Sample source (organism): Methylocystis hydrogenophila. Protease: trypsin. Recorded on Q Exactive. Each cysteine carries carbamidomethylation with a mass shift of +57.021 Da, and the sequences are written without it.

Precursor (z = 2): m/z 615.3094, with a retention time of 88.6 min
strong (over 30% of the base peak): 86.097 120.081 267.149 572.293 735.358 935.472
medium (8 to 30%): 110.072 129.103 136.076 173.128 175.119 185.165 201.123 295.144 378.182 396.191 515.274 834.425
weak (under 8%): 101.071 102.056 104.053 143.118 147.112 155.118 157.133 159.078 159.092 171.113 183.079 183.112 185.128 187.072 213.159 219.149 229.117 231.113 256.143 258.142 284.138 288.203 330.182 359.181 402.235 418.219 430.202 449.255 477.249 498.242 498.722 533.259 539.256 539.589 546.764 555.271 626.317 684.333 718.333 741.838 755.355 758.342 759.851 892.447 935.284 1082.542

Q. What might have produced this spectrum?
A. FFTVYGPWGR (0.99)

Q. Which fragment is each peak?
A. 120.08 is imm(F), 735.36 is y6, 935.47 is y8, 267.15 is a2, 572.29 is y5, 834.43 is y7, 295.14 is b2, 378.18 is b3-H2O, 173.13 is internal-TV-CO, 201.12 is internal-TV, 396.19 is b3, 136.08 is imm(Y), 175.12 is y1, 515.27 is y4, 159.09 is imm(W), 477.25 is b4-H2O, 183.11 is internal-TV-H2O, 718.33 is y6-NH3, 418.22 is y3, 533.26 is y9-NH3^2, 1082.54 is y9, 284.14 is internal-PW, 555.27 is y5-NH3, 256.14 is internal-PW-CO, 498.24 is y4-NH3

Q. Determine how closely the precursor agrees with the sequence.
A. By calculation the m/z is 615.3087, which means an error of +1.1 ppm.

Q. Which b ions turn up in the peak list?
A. b2 and b3.

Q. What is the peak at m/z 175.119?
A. The identity of the m/z 175.119 peak is y1: the last residue (R), charge 1+.